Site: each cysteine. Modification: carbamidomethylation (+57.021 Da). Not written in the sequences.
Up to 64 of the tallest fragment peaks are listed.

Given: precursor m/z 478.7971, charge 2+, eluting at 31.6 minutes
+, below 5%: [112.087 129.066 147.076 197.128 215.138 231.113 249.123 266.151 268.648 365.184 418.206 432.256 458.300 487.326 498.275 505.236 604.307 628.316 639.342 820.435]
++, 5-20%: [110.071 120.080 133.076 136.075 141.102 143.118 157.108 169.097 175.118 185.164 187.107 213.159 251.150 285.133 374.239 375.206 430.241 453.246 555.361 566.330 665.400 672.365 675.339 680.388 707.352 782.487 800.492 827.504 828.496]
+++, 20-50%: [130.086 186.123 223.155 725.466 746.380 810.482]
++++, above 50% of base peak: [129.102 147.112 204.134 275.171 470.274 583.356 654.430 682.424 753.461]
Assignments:
ion	m/z
y1	147.112
y2	204.134
y3	275.171
y4	374.239
y5	487.326
y8	800.492
b4	470.274
b5	583.356
b6	682.424
b7	753.461
b8	810.482
y1-H2O	129.102
y1-NH3	130.086
y2-H2O	186.123
y2-NH3	187.107
b4-NH3	453.246
b5-NH3	566.330
b6-NH3	665.400
a5	555.361
a6	654.430
a7	725.466
a8	782.487
internal-AG	129.066
internal-LV-CO	185.164
internal-LV	213.159
Imm-R-NH3	112.087
Interpretation: RAIELVAGK 0.99
Modified residues: none | Calculated mass: 955.5815 Da | Mass error: -1.9 ppm | Explained intensity: 75% | Bonds covered: 6 of 8 | Precursor neutral mass: 955.580 Da | Order not fixed by the main ion series: A2-E4

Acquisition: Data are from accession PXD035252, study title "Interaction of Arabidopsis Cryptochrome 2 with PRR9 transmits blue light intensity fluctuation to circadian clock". Biological source: Arabidopsis thaliana. Sample details: genotype: PRR9:PRR9-GFP transgenic; material: seedlings; treatment: blue light 40 µmol m-2 s-1; time: 5 h blue light from ZT0 (ZT5); medium: MS medium with 3% sucrose; extract: GFP-Trap immunoprecipitation of PRR9-GFP, on-bead trypsin digest. The protein sample was treated with trypsin for digestion. Acquisition details: instrument Orbitrap Fusion Lumos, fragmentation HCD.